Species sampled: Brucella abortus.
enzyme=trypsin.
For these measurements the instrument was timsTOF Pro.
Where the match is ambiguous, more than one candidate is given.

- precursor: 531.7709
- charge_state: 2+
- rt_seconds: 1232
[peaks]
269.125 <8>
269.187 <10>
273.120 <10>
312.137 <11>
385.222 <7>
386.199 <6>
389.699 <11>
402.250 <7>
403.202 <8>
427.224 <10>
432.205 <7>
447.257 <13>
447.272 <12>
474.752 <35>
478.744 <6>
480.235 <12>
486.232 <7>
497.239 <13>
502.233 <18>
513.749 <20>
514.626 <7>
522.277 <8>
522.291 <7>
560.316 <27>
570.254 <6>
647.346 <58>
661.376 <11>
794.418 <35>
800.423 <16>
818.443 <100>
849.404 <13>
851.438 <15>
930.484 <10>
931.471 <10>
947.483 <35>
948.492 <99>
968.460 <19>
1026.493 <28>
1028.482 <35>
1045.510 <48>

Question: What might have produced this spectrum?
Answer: NPGFSGTNLR
Reliability: almost certain, 99%

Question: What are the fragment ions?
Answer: 402.25: y3 | 560.32: y5 | 647.35: y6 | 794.42: y7 | 851.44: y8 | 948.49: y9 | 474.75: y9^2+ | 269.13: b3 | 385.22: y3-17 | 930.48: y9-18 | 931.47: y9-17 | 273.12: internal-GTN

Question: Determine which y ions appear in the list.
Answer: y3, y5, y6, y7, y8 and y9.